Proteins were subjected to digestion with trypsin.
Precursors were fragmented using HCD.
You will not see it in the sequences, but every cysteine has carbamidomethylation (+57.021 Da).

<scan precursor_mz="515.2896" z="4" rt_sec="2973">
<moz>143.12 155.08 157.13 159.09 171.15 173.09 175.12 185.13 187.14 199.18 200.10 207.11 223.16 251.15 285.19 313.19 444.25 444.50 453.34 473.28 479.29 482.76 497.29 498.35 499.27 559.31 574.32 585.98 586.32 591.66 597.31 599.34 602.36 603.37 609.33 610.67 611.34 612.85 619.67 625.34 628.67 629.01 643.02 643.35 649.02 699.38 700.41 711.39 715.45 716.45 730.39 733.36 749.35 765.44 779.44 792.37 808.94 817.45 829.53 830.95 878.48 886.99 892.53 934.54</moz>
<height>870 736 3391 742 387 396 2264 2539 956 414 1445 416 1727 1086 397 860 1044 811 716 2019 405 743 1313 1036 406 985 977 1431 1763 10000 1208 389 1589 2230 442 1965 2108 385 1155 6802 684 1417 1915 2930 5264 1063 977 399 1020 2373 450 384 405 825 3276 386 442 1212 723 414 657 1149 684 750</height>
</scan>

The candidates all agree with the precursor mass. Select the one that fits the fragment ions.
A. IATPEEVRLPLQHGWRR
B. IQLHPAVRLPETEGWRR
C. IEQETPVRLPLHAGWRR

Answer: A (IATPEEVRLPLQHGWRR). b and y ion matches: 9 for A, 4 for B and 4 for C.

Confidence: confident
What each peak is:
y14+++: 591.66
y15+++: 625.34
y16+++: 649.02
a2+: 157.13
b2+: 185.13
y1+: 175.12
y11+++: 473.28
y14++: 886.99
y13+++: 559.31
y4+: 574.32
imm. W: 159.09
internal AT-H2O: 155.08
b8-H2O+: 878.48
internal AT: 173.09